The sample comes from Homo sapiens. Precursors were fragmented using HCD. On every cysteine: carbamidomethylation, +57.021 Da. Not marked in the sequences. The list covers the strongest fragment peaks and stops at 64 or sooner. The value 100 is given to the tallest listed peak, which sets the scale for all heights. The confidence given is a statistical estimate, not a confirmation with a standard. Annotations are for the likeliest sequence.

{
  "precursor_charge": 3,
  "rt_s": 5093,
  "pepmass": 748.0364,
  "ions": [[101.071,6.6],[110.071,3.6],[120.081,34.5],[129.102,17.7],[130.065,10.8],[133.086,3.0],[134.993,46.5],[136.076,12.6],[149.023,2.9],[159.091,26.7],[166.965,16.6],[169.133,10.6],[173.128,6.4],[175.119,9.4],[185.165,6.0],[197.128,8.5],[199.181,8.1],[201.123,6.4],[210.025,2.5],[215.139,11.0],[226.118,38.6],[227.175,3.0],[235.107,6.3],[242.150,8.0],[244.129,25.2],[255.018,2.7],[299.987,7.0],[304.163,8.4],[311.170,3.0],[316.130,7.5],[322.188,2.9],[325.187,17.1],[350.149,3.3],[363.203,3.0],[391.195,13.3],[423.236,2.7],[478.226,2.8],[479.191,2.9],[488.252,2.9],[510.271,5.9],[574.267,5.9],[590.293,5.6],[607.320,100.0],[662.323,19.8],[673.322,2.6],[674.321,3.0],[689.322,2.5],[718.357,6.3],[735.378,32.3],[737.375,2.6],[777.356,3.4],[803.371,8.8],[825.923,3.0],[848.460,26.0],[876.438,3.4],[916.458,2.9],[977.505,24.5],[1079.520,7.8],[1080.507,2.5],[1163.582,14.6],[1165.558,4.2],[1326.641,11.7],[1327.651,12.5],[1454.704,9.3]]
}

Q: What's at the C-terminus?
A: R (arginine).

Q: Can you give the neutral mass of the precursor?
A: Mass (neutral) 2241.087 Da, computed as (m/z − 1.00728) × 3.

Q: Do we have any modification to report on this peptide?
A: Yes, the following: carbamylation on the N-terminus.

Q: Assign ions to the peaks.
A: [(101.071, "Q immonium"), (120.081, "F immonium"), (136.076, "Y immonium"), (159.091, "W immonium"), (169.133, "int. PV-CO"), (175.119, "y1"), (197.128, "int. PV"), (226.118, "b2-H2O"), (235.107, "int. FS"), (242.150, "int. IQ"), (244.129, "b2"), (304.163, "y5^2+"), (311.170, "int. NPV"), (316.130, "int. WE"), (322.188, "y2"), (325.187, "int. PVQ"), (350.149, "int. YW"), (363.203, "a3"), (391.195, "b3"), (423.236, "y3"), (478.226, "b4"), (479.191, "int. YWE"), (488.252, "int. PVQY"), (510.271, "y4"), (574.267, "b5-H2O"), (590.293, "y5-NH3"), (607.320, "y5"), (689.322, "b6"), (718.357, "y6-NH3"), (735.378, "y6"), (803.371, "int. PVQYWE"), (825.923, "y13^2+"), (848.460, "y7"), (916.458, "b8"), (977.505, "y8"), (1079.520, "b9"), (1163.582, "y9"), (1326.641, "y10"), (1327.651, "y10 iso1"), (1454.704, "y11")]

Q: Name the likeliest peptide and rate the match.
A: (carb)-SLFSNPVQYWEIQPSTFR, probability 99%